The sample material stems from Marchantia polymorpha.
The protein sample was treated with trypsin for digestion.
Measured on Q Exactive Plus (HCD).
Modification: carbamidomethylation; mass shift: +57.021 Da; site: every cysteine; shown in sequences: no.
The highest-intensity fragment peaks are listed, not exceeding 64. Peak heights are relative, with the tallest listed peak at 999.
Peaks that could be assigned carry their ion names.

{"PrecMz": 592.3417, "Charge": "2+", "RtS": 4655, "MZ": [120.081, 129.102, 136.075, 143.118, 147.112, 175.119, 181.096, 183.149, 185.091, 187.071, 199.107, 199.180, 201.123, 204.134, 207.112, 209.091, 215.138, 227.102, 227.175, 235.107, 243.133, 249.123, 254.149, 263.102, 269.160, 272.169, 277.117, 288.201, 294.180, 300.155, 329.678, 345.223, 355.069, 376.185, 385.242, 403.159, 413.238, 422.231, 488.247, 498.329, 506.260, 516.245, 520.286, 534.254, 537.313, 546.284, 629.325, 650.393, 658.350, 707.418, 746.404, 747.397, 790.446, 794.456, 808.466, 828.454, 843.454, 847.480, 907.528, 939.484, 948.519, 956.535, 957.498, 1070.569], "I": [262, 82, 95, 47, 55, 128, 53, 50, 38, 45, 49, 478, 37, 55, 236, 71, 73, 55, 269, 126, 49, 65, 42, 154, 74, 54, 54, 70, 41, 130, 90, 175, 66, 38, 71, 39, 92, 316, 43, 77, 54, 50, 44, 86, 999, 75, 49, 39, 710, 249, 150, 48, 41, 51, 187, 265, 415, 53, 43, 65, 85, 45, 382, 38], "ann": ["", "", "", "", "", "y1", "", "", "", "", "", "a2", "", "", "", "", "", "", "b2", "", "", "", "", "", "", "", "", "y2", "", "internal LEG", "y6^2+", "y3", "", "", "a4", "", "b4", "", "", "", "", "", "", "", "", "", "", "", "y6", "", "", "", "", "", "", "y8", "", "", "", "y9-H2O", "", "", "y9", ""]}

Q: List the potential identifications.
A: LLEGLPTDGLR
Posterior probability: 0.90
Further peaks fit a co-eluting peptide: FDLTGIPPAPR (2+, m/z 592.33): b2 263.102, y2 272.169, b3 376.185, b5 534.254, y5 537.313, y6 650.393, y7 707.418, y8 808.466